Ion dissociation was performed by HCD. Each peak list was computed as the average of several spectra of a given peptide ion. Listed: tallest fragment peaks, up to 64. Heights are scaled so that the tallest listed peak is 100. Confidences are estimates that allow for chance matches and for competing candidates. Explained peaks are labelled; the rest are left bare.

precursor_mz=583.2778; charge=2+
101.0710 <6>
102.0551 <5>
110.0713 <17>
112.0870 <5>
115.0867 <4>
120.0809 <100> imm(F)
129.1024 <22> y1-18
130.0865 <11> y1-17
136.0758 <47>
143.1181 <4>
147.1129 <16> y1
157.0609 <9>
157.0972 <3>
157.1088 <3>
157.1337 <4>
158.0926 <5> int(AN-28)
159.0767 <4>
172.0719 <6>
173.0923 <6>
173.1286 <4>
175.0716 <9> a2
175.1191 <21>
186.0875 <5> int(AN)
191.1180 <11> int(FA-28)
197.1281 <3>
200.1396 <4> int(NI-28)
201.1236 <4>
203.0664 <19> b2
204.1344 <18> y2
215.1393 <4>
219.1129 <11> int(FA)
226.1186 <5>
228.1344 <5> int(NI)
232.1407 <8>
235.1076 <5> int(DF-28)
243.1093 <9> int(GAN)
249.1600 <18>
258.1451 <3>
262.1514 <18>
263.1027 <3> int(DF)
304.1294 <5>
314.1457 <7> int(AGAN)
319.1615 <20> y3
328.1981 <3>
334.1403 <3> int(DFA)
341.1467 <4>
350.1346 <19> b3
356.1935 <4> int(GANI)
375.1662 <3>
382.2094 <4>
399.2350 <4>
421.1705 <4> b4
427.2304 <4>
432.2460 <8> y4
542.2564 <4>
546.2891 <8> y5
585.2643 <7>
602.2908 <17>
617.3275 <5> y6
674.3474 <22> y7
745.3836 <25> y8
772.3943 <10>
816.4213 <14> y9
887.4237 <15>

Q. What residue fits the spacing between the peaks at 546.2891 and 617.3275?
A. The residue matching the gap of 71.0384 is alanine (A), residue mass 71.0371.

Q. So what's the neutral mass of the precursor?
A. 1164.541 Da, where the mass equals 2 times (m/z − 1.00728).

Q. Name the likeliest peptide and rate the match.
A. {"SDFAAGANIDGK": "99%"}

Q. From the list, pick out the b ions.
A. b2, b3 and b4.

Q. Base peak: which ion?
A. Peak m/z 120.0809 -> imm(F): the immonium ion of phenylalanine.